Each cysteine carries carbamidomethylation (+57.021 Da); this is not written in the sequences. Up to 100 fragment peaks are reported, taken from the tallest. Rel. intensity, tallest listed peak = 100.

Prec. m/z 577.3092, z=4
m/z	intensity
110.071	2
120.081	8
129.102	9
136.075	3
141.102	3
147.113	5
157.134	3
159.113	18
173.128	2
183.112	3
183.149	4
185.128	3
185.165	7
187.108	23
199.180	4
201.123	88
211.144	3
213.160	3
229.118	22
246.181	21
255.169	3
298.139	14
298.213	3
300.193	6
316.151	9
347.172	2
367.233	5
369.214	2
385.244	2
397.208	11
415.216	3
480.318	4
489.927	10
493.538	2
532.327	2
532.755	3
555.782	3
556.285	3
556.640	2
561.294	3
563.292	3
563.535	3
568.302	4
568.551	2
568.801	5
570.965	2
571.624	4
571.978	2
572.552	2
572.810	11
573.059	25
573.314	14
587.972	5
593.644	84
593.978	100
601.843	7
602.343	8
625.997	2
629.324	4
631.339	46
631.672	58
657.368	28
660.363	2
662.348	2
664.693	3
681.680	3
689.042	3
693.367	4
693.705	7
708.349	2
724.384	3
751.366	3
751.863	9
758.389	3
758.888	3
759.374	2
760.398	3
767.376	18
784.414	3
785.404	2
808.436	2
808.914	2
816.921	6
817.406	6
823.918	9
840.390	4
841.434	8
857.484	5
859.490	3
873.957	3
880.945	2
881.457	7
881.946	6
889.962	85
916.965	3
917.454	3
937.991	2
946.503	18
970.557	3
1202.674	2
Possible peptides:
1. DLSVLPNNNHPDKFLQLDVK	0.99
PTMs: none
Elemental formula: C103H164N28O32
Theoretical neutral mass: 2305.2066 Da
Annotation: 147.113: y1 | 246.181: y2 | 369.214: y9^3 | 1202.674: y10 | 601.843: y10^2 | 784.414: y13^2 | 841.434: y14^2 | 561.294: y14^3 | 889.962: y15^2 | 593.644: y15^3 | 946.503: y16^2 | 631.339: y16^3 | 693.367: y18^3 | 229.118: b2 | 316.151: b3 | 415.216: b4 | 916.965: b16^2 | 129.102: y1-18 | 881.457: y15-17^2 | 937.991: y16-17^2 | 298.139: b3-18 | 397.208: b4-18 | 201.123: a2 | 572.810: precursor-18^4 | 159.113: SV-28 internal | 183.149: LP-28 internal | 185.165: VL-28 internal | 187.108: SV internal | 211.144: LP internal | 213.160: VL internal | 300.193: LSV internal | 110.071: immonium H | 120.081: immonium F | 573.059: precursor-18^4 iso1 | 573.314: precursor-18^4 iso2 | 593.978: y15^3 iso1 | 602.343: y10^2 iso1 | 631.672: y16^3 iso1 | 693.705: y18^3 iso1

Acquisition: Conditions of this sample: run type: standard. Fragmentation type: HCD. Origin: chemical peptide synthesis.